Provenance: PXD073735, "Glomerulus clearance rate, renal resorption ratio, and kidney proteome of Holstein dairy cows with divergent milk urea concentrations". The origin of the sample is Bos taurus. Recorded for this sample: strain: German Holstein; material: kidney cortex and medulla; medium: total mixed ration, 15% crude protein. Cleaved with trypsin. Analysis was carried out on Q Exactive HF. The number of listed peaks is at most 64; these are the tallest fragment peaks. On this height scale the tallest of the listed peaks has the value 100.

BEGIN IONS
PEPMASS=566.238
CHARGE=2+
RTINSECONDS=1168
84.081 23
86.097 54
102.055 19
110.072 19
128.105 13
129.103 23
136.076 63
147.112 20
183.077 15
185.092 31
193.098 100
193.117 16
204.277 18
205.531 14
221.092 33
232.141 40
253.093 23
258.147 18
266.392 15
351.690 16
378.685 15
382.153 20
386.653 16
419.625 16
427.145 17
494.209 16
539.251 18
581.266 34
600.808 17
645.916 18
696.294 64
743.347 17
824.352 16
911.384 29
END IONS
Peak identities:
232.141 → y2
581.266 → y5
696.294 → y6
824.352 → y7
911.384 → y8
221.092 → b2
193.098 → a2
136.076 → Imm-Y
ID: GYSQDAYDGR
Conf.: very high, 99%
Other possibilities: none found
Calculated mass: 1130.4629 Da
Intensity explained: 43%
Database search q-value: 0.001
Order taken from the database: G1-Y2, A6-D8, G9-R10